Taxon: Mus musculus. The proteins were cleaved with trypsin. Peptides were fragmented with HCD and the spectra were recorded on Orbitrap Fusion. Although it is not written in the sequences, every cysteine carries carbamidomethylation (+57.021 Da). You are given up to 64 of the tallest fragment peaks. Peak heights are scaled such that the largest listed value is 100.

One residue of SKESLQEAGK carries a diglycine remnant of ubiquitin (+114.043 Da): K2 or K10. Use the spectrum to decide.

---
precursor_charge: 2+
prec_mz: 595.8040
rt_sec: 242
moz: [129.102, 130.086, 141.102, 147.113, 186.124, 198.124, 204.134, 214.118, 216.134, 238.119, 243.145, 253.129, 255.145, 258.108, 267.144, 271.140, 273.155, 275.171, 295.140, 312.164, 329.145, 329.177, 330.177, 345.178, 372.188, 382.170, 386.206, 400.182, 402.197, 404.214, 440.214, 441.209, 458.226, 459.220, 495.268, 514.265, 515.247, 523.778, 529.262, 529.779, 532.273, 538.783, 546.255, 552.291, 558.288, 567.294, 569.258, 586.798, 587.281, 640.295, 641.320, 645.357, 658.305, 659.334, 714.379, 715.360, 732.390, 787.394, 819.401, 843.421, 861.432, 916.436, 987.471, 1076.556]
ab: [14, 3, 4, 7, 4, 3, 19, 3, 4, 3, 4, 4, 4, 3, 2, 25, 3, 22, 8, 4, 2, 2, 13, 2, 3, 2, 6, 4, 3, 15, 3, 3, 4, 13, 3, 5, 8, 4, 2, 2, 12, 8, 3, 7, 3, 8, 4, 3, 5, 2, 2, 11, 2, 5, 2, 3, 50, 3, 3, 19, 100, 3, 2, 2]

The assignment to K2 agrees with y(3) at 275.171, y(7) at 732.390 and y(8) at 861.432, while the assignment to K10 does not. Site assignment: K2 (SK[GG]ESLQEAGK).

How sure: 0.99
Peak assignments:
* 147.113 = y(1)
* 204.134 = y(2)
* 275.171 = y(3)
* 404.214 = y(4)
* 532.273 = y(5)
* 645.357 = y(6)
* 732.390 = y(7)
* 861.432 = y(8)
* 552.291 = y(9) 2+
* 330.177 = b(2)
* 459.220 = b(3)
* 546.255 = b(4)
* 659.334 = b(5)
* 787.394 = b(6)
* 916.436 = b(7)
* 987.471 = b(8)
* 129.102 = y(1)-H2O
* 130.086 = y(1)-NH3
* 186.124 = y(2)-H2O
* 386.206 = y(4)-H2O
* 514.265 = y(5)-H2O
* 515.247 = y(5)-NH3
* 714.379 = y(7)-H2O
* 715.360 = y(7)-NH3
* 843.421 = y(8)-H2O
* 312.164 = b(2)-H2O
* 441.209 = b(3)-H2O
* 641.320 = b(5)-H2O
* 586.798 = precursor-H2O 2+
* 258.108 = internal QE
* 329.145 = internal QEA
* 372.188 = internal K[GG]E
* 458.226 = internal ESLQ